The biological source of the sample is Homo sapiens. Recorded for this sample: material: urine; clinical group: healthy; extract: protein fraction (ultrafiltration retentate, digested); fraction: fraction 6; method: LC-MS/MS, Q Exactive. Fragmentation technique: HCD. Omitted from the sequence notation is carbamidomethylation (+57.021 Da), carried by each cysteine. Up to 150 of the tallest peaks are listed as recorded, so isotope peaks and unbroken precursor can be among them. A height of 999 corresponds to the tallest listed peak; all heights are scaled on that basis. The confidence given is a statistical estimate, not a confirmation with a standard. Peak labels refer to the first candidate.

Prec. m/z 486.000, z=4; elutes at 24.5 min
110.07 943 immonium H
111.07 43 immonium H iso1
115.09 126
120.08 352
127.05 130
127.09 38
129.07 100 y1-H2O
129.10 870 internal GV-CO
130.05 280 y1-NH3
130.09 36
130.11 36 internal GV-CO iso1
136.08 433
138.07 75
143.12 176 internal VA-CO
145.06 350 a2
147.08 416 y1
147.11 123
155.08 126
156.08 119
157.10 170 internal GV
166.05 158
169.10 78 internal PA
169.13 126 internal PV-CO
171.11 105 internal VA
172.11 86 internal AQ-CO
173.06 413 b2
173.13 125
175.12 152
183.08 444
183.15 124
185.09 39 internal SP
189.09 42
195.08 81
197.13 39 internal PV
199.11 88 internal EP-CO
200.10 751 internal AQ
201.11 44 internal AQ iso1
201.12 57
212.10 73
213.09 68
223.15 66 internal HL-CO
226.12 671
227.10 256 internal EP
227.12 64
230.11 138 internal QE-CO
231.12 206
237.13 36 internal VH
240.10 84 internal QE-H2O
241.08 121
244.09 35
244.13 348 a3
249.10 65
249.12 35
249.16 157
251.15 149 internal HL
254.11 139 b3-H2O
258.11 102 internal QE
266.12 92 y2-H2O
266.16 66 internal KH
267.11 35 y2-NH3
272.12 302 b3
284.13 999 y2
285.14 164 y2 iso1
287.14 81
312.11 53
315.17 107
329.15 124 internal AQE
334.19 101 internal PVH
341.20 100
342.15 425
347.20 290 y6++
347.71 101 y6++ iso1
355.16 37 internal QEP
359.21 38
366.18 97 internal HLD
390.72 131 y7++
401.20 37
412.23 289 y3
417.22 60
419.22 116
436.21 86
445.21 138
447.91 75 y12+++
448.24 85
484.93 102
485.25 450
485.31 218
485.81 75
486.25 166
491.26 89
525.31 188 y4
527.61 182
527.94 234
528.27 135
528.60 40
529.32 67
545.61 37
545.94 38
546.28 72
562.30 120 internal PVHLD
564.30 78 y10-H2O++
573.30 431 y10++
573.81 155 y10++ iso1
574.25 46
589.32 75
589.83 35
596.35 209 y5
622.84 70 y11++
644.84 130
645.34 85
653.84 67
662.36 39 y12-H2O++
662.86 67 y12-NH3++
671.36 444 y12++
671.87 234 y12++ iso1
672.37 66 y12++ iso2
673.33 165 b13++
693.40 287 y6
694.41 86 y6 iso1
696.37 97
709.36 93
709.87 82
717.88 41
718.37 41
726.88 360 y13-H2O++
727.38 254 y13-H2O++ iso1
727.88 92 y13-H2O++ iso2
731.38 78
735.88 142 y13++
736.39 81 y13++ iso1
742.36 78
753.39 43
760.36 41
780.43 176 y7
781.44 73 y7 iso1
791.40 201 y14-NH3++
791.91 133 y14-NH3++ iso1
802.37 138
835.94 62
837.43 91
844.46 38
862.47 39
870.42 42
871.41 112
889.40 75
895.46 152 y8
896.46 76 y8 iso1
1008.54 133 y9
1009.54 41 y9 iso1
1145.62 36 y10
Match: N(deam)GVAQEPVHLDSPAIKHQ (confident, 99%)
Molecular formula: C84H133N25O28; Calculated monoisotopic mass: 1939.9752 Da; Share of listed intensity explained: 61%; Organism: Homo sapiens; Order not fixed by the main ion series: N1-G2, A4-Q5